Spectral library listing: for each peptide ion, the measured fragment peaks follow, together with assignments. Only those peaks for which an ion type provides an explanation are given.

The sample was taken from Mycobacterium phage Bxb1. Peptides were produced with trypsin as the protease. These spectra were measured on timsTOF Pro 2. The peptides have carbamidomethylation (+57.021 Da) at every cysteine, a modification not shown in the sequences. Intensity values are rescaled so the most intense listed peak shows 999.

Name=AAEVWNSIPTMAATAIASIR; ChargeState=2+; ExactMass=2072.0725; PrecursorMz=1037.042
343.20 209 <a(4)>
371.19 157 <b(4)>
375.23 48 <y(3)>
446.27 176 <y(4)>
553.30 109 <y(11)²⁺>
557.27 490 <b(5)>
573.27 59 <internal-PTMAAT>
630.39 126 <y(6)>
671.32 147 <b(6)>
731.44 174 <y(7)>
740.34 204 <b(7)-H2O>
741.32 143 <b(7)-NH3>
758.34 373 <b(7)>
802.48 184 <y(8)>
843.43 226 <y(16)-NH3²⁺>
851.95 177 <y(16)²⁺>
853.42 419 <b(8)-H2O>
854.42 600 <b(8)-NH3>
871.43 999 <b(8)>
873.51 281 <y(9)>
968.49 53 <b(9)>
1004.56 61 <y(10)>
1028.03 79 <parent-H2O²⁺>
1028.53 209 <parent-NH3²⁺>
1202.65 922 <y(12)>
1315.74 134 <y(13)>
1402.77 73 <y(14)>
Certainty: confident, 99%

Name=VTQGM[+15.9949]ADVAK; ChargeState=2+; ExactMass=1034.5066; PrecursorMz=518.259
311.17 44 <b(3)-H2O>
317.22 82 <y(3)>
386.20 82 <b(4)>
409.19 39 <y(8)-H2O²⁺>
409.69 210 <y(8)-NH3²⁺>
418.20 288 <y(8)²⁺>
459.72 102 <y(9)-H2O²⁺>
468.72 540 <y(9)²⁺>
486.25 132 <y(5)-NH3>
503.28 129 <y(5)>
509.25 141 <parent-H2O²⁺>
509.75 179 <parent-H2O²⁺ M+1>
643.34 193 <y(7)-CH4SO>
650.31 75 <y(6)>
707.34 999 <y(7)>
771.39 89 <y(8)-CH4SO>
800.36 42 <b(8)-H2O>
801.34 48 <b(8)-NH3>
818.37 177 <b(8)>
835.39 751 <y(8)>
936.44 341 <y(9)>
Certainty: confident, 99%